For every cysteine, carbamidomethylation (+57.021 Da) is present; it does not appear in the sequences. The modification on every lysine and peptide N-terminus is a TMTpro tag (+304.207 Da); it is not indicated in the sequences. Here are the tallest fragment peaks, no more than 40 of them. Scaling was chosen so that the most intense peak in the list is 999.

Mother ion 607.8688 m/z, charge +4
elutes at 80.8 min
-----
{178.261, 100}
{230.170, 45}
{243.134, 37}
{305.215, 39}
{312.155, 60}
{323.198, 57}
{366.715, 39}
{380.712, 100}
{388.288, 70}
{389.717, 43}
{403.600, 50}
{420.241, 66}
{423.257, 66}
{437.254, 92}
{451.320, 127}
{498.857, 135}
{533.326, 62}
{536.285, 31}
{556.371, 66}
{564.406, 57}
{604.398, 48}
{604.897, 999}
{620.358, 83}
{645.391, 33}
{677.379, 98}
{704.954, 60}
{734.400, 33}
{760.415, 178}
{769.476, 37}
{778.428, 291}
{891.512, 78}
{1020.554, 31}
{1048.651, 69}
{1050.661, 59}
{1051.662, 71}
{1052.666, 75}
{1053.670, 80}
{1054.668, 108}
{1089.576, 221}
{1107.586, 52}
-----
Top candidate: DLSGTLESIPDKLK (confident)
Mods: only the fixed ones | Elemental formula: C90[13C]21H189N19[15N]6O33 | Error: +2.2 ppm | Explained intensity: 69% | Bonds covered: 13 of 13 | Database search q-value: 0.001 | Protein's organism: Mus musculus | Termini: one end was not made by the enzyme | Order not fixed by the main ion series: none
Annotation:
451.320 y1
564.406 y2
498.857 y3^2
556.371 y4^2
604.897 y5^2
403.600 y5^3
704.954 y7^2
769.476 y8^2
420.241 b1
533.326 b2
620.358 b3
677.379 b4
778.428 b5
891.512 b6
1020.554 b7
1107.586 b8
760.415 b5-H2O
1089.576 b8-H2O
243.134 internal LE
645.391 internal PDK
305.215 intact tag

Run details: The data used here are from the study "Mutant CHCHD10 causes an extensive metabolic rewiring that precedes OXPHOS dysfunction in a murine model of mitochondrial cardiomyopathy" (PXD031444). Sample organism: Mus musculus. The sample: material: heart. The digest was prepared with trypsin. How were the spectra acquired? On Orbitrap Fusion Lumos, using HCD.